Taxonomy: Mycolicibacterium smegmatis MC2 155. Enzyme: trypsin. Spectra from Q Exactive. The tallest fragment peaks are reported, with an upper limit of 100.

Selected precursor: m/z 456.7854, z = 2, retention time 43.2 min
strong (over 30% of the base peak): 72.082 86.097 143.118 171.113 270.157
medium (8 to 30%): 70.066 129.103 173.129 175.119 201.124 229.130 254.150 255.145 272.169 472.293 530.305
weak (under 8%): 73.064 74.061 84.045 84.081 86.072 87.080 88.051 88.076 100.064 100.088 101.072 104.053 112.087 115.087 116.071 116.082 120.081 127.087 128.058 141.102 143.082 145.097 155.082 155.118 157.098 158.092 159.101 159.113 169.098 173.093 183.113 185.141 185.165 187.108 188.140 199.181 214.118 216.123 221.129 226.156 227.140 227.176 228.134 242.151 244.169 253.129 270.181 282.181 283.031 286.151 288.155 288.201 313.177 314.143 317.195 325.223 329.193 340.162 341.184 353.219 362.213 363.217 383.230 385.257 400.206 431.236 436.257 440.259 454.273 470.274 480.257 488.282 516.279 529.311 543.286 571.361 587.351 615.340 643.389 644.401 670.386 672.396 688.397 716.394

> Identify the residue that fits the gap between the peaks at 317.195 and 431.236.
The match is asparagine (N): gap 114.041, residue mass 114.043.

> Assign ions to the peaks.
- imm(V), 72.082
- imm(L/I), 86.097
- imm(R-NH3), 112.087
- a2, 129.103
- b2, 157.098
- y1-NH3, 158.092
- y1, 175.119
- y4++, 216.123
- y2-NH3, 229.130
- b3, 270.181
- y3, 317.195
- y4, 431.236
- y5, 530.305
- y6, 643.389

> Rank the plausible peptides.
GVIIVNAAR
Assignment confidence: near certain